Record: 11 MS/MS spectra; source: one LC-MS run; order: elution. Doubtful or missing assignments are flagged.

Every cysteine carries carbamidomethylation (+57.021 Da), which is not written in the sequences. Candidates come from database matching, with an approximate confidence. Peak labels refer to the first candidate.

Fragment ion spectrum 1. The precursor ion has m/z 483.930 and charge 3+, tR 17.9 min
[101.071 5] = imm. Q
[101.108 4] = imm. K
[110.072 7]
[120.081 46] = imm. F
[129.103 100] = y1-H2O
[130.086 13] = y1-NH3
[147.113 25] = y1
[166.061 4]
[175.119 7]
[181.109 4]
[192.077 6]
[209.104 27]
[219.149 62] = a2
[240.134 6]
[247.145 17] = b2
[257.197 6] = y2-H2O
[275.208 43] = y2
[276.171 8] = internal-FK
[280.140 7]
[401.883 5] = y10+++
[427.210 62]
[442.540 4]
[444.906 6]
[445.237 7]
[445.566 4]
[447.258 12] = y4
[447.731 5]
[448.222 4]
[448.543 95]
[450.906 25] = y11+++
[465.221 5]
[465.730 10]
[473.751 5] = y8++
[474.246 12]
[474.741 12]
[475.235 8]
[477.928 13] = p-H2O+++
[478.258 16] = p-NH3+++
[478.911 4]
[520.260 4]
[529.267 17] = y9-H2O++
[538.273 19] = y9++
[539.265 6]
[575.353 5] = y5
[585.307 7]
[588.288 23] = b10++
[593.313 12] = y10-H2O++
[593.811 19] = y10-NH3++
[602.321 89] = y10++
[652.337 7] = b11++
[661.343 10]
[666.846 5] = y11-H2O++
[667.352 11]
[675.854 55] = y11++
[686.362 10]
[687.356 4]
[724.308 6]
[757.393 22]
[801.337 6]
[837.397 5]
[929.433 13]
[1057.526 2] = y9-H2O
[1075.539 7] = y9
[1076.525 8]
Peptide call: VFKEENQKGDKK
Confidence: 99%
Alternative assignments: none close
Modifications: none
Organism: Homo sapiens
Neutral mass: 1448.768 Da

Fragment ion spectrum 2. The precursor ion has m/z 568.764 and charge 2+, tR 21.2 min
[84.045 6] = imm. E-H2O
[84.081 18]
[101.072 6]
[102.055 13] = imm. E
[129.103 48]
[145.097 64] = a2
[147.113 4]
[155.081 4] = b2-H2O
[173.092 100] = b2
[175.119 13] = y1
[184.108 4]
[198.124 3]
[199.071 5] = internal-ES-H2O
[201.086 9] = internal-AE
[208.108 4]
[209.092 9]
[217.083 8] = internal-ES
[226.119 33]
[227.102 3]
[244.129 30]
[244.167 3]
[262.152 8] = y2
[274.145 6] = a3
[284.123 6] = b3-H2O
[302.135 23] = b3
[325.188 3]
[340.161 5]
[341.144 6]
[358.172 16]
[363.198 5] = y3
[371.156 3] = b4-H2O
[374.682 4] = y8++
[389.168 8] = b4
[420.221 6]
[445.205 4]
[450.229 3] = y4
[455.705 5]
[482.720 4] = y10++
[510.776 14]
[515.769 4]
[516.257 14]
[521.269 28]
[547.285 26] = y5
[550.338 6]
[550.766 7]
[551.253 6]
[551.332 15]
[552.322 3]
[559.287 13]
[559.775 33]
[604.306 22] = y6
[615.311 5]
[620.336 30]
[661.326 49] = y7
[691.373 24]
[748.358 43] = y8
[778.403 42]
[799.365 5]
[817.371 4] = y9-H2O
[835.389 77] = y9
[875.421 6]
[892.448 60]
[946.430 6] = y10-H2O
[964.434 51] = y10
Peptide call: TAESSGGPSTSR
Confidence: 99%
Alternative assignments: none close
Modifications: none
Organism: Homo sapiens
Neutral mass: 1135.513 Da

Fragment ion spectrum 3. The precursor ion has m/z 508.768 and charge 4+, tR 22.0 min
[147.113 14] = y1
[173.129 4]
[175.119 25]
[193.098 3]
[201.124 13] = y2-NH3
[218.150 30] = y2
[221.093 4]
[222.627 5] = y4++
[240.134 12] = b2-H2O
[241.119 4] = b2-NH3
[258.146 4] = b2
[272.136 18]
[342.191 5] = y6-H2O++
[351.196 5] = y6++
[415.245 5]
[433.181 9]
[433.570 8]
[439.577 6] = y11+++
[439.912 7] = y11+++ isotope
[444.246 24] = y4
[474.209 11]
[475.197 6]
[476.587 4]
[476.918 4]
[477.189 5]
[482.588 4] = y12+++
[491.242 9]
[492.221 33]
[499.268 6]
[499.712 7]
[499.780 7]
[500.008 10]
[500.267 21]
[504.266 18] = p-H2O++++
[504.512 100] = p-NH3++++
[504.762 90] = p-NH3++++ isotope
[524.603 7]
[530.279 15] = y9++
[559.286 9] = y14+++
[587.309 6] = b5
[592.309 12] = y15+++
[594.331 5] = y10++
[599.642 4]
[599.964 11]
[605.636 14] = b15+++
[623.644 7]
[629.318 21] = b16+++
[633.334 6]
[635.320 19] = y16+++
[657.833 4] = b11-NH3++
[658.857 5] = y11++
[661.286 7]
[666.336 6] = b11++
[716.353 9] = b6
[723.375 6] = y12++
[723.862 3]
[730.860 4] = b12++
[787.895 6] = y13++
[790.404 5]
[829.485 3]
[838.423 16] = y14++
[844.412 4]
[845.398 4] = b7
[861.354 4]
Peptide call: KEVTEEEKTKEEKPEAK
Confidence: 98%
Alternative assignments: none close
Modifications: none
Organism: Homo sapiens
Neutral mass: 2031.043 Da

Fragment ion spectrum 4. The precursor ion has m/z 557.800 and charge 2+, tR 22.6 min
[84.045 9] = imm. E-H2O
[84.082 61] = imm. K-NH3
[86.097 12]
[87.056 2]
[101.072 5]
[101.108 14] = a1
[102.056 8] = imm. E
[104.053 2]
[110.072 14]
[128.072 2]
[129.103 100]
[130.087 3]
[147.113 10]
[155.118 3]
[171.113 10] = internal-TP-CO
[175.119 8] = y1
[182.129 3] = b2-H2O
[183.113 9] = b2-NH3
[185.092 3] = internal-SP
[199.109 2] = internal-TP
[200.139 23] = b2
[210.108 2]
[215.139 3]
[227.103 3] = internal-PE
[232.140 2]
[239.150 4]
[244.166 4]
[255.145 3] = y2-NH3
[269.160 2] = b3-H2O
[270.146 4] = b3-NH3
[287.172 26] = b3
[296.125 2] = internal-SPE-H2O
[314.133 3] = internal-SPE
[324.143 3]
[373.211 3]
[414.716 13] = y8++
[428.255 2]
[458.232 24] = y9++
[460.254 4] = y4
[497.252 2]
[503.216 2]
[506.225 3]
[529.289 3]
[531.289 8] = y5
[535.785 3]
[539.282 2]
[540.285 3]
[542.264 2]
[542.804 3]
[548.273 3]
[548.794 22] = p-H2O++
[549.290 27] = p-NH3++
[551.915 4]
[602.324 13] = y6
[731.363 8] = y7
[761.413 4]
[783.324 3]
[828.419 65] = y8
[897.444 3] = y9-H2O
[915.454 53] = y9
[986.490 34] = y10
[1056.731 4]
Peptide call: KASPEAASTPR
Confidence: 99%
Alternative assignments: none close
Modifications: none
Organism: Homo sapiens
Neutral mass: 1113.585 Da

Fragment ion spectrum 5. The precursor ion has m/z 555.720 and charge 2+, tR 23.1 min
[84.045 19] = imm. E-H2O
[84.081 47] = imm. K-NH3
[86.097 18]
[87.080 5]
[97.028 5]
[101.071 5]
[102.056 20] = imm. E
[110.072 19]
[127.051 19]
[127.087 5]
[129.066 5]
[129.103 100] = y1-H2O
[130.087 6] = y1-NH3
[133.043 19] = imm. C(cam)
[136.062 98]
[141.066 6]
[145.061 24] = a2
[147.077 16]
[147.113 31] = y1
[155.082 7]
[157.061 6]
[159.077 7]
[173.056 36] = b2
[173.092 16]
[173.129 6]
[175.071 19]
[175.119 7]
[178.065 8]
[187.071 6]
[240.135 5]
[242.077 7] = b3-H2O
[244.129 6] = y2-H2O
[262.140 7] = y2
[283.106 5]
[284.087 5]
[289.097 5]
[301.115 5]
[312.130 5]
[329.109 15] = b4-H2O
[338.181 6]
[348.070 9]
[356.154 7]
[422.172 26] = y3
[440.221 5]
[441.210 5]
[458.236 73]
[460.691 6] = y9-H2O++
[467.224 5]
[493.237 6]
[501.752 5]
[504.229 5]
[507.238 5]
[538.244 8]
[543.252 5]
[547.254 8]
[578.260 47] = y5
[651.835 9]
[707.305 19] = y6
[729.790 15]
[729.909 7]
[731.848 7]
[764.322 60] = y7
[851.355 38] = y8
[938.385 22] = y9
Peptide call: GDSSGEGVCDK
Confidence: 90%
Alternative assignments: none close
Modifications: only the fixed ones
Organism: Homo sapiens
Neutral mass: 1109.425 Da

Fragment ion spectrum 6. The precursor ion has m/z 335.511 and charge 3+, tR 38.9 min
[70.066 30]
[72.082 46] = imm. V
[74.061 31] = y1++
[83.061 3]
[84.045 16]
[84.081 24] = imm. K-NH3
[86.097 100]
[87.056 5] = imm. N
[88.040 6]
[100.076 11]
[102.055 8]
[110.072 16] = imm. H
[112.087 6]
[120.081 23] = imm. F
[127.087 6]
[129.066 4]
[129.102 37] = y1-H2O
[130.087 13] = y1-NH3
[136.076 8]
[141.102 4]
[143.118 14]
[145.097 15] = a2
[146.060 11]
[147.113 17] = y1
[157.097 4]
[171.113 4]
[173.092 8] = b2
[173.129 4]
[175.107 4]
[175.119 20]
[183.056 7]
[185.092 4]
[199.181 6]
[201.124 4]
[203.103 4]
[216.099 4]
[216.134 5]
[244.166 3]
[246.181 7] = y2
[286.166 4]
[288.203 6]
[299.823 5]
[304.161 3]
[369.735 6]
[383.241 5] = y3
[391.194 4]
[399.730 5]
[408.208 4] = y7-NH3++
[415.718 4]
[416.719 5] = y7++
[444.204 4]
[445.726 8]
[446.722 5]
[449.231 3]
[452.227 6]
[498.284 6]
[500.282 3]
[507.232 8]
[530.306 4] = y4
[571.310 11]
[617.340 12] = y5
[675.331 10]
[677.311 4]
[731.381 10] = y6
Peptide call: ATTNSFHVK
Confidence: 99%
Alternative assignments: none close
Modifications: none
Organism: Homo sapiens
Neutral mass: 1003.511 Da

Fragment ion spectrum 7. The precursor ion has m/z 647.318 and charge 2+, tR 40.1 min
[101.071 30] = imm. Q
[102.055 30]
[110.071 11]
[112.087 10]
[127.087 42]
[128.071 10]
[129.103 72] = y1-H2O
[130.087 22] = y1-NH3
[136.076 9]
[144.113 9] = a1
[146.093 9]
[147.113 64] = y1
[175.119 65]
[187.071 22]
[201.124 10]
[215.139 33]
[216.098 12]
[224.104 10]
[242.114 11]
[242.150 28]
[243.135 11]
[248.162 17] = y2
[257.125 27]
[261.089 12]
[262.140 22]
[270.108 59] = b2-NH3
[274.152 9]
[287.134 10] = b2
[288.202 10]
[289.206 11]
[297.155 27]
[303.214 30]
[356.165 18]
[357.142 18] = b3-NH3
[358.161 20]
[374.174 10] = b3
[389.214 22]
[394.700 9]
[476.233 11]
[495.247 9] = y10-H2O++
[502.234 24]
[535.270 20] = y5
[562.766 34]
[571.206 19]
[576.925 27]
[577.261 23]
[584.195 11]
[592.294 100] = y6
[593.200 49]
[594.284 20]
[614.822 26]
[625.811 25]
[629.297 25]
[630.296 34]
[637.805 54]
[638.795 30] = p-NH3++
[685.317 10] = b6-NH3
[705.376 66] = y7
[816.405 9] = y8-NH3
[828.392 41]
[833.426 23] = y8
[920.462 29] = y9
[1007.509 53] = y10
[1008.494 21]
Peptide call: [Carbamyl]-KDSSQLGTDATK
Confidence: 98%
Alternative assignments: none close
Modifications: carbamylation on the N-terminus
Organism: Homo sapiens
Neutral mass: 1292.621 Da

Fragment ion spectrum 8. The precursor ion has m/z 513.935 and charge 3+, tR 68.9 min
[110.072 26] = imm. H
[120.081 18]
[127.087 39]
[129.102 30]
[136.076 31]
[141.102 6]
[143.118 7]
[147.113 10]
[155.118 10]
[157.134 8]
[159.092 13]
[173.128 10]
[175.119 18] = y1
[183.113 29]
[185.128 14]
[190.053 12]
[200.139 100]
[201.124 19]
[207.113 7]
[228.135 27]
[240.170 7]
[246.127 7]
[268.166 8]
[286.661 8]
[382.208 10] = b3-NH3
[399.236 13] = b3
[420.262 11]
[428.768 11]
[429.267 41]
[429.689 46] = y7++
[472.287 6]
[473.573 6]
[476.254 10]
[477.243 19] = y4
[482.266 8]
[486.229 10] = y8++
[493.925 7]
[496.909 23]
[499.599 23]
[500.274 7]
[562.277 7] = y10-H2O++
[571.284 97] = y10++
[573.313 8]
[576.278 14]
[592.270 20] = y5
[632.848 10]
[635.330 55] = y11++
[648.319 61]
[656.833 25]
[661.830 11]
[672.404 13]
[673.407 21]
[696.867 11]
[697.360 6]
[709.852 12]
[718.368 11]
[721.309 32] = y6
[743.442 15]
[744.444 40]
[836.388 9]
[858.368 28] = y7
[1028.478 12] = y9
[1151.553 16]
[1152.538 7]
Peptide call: [Carbamyl]-NLKLGIHEDSTNR
Confidence: 65%
Alternative assignments: NLK[Carbamyl]LGIHEDSTNR (confidence 35%)
Organism: Homo sapiens
Neutral mass: 1538.783 Da

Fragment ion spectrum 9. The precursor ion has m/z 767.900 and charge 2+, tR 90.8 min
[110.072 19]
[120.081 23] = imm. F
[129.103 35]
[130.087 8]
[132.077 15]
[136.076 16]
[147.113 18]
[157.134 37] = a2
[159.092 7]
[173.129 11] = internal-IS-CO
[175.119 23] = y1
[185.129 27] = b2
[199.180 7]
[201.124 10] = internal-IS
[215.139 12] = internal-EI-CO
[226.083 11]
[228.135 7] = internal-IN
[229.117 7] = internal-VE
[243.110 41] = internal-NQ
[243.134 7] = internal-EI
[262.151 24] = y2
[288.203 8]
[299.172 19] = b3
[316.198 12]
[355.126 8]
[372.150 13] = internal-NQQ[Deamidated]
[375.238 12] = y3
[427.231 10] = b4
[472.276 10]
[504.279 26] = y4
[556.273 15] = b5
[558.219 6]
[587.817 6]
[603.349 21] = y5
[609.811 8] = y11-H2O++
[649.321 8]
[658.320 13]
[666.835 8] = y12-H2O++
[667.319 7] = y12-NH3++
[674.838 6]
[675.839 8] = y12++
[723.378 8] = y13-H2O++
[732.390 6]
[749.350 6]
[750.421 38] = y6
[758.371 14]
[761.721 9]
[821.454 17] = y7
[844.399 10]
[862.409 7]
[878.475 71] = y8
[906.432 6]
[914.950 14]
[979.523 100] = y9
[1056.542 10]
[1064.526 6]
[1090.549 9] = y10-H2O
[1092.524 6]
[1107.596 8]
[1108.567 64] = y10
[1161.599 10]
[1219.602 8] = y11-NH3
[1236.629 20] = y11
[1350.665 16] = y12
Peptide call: AINQQ[Deamidated]TGAFVEISR
Confidence: 99%
Alternative assignments: none close
Modifications: deamidation on Q5
Organism: Homo sapiens
Neutral mass: 1533.785 Da

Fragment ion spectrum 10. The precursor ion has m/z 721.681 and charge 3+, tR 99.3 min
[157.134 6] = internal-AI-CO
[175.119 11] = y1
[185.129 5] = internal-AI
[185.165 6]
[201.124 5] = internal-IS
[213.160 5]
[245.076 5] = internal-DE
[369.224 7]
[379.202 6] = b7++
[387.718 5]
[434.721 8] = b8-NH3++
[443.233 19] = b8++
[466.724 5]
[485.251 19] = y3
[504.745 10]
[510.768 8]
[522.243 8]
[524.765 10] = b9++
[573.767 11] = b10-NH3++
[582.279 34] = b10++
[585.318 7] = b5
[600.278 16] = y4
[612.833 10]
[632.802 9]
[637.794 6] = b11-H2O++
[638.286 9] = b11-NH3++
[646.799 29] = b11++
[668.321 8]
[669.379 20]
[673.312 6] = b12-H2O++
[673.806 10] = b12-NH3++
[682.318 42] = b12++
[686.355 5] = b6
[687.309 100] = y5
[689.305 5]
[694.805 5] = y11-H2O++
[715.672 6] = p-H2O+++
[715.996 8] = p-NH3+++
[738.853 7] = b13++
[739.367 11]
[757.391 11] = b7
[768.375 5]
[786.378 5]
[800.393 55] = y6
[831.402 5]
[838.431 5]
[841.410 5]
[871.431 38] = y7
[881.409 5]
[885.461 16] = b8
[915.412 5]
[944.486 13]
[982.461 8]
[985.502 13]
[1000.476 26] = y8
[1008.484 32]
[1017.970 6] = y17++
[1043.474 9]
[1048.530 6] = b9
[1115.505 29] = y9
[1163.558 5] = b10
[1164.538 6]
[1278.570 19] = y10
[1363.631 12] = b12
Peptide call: KAFTHTAQYDEAISDYFR
Confidence: 99%
Alternative assignments: none close
Modifications: none
Organism: Homo sapiens
Neutral mass: 2162.021 Da

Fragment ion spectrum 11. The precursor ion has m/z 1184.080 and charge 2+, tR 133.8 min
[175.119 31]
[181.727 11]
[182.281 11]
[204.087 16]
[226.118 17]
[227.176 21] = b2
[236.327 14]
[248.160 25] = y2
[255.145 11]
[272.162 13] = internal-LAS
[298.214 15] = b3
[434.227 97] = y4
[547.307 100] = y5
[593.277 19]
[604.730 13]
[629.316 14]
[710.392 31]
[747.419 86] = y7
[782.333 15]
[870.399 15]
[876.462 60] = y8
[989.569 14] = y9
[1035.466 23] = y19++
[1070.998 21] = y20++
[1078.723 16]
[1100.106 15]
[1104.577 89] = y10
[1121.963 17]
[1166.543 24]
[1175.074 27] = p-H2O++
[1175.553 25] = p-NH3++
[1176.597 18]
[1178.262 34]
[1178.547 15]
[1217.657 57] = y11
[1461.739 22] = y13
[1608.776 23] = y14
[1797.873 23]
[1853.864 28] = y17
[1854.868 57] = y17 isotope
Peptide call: LLASEGSTM[Oxidation]DEIDLESILGETK
Confidence: 99%
Alternative assignments: none close
Modifications: oxidation on M9
Organism: Homo sapiens
Neutral mass: 2366.145 Da

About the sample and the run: Sample source (organism): Homo sapiens. Fragmentation was carried out by HCD.